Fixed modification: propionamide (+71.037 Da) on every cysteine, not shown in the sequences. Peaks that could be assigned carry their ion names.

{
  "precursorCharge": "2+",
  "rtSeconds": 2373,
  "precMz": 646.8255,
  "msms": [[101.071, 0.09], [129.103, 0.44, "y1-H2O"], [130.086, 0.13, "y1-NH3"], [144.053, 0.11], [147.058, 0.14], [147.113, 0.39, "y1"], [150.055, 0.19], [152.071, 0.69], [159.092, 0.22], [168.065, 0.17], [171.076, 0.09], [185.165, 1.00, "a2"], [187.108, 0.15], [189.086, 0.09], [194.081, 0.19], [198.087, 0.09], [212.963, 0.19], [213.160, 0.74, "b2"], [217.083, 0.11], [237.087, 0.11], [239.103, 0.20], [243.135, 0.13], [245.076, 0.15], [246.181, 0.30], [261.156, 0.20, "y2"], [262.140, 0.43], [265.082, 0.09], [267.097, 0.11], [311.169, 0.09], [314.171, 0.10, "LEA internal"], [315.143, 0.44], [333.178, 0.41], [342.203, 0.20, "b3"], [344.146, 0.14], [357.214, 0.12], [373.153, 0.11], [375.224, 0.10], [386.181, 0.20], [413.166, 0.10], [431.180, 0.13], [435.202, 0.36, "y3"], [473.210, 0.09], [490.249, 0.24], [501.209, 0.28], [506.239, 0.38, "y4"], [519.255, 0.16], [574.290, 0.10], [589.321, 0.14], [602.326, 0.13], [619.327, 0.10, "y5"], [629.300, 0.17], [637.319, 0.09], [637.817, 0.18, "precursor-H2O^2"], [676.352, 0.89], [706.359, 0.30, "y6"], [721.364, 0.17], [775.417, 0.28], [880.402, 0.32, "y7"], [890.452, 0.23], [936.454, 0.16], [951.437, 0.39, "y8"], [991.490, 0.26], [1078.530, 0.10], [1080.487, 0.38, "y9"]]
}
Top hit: VLEACSIACNK [fairly high]
Molecular formula: C53H93N15O18S2; Precursor error: +7.7 ppm; Matched intensity: 37%; Source protein: Serine hydroxymethyltransferase, cytosolic (SHMT1, Q5E9P9); Location: 376-386; Precursor neutral mass: 1291.636 Da

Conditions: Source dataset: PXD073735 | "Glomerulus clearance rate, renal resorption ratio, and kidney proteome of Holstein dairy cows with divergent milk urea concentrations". Sample source (organism): Bos taurus. The sample: strain: German Holstein; material: kidney cortex and medulla; medium: total mixed ration, 15% crude protein. Protein cleavage by trypsin. The instrument used was Q Exactive HF.